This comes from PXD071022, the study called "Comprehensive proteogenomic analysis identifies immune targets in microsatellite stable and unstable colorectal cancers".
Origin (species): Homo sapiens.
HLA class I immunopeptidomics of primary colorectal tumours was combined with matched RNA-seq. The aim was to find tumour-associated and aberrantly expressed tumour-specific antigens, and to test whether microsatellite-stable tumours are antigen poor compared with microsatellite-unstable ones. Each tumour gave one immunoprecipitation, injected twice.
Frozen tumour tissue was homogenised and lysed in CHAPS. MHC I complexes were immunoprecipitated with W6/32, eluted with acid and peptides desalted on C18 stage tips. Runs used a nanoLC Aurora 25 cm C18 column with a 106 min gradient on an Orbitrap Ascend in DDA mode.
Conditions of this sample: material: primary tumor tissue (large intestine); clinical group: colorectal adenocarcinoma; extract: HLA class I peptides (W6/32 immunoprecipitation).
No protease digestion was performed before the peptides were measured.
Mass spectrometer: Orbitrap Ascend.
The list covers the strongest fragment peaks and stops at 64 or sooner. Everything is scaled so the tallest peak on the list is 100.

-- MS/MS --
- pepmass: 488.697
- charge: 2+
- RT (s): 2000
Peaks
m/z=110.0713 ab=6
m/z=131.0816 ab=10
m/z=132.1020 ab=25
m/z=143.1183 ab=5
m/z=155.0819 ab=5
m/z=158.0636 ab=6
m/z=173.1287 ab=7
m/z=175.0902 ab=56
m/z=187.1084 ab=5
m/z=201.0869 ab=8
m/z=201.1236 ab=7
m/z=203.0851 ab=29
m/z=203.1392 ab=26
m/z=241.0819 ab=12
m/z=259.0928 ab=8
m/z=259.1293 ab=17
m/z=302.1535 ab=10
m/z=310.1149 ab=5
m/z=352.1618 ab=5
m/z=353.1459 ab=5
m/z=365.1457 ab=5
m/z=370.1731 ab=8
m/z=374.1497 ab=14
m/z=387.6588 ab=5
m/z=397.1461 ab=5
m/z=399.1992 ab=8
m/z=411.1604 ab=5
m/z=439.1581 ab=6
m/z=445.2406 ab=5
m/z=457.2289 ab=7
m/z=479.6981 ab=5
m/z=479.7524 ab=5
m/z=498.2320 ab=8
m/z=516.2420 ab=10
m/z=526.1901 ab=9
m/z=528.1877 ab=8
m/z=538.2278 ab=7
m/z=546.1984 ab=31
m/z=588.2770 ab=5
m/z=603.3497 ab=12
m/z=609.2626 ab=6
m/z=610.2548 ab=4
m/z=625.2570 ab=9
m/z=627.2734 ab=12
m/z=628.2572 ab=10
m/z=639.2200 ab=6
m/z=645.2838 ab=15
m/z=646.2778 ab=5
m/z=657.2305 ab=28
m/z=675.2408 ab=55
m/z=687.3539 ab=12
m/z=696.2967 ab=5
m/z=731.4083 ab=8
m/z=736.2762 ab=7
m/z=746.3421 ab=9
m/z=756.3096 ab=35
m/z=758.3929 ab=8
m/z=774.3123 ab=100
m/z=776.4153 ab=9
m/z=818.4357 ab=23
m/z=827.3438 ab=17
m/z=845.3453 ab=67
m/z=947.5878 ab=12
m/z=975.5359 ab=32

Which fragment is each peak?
[(110.0713, "immonium H"), (175.0902, "a2"), (203.0851, "b2"), (302.1535, "b3"), (310.1149, "int GDH"), (374.1497, "y3"), (387.6588, "y7 2+"), (397.1461, "int GDHS"), (439.1581, "int EGDH"), (528.1877, "y5-H2O"), (546.1984, "y5"), (657.2305, "y6-H2O"), (675.2408, "y6"), (774.3123, "y7"), (827.3438, "b8"), (845.3453, "y8")]

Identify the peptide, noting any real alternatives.
MAVEGDHSM
Assignment confidence: secure

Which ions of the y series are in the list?
y3, y5, y6, y7 and y8.

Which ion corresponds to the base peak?
The peak at m/z 774.3123 belongs to y7, i.e. the last 7 residues (VEGDHSM), charge 1+.

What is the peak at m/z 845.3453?
The ion y8 gives the peak at m/z 845.3453; it corresponds to the last 8 residues (AVEGDHSM), charge 1+.

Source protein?
Neurobeachin-like protein 2 (NBEAL2, Q6ZNJ1), residues 432 to 440.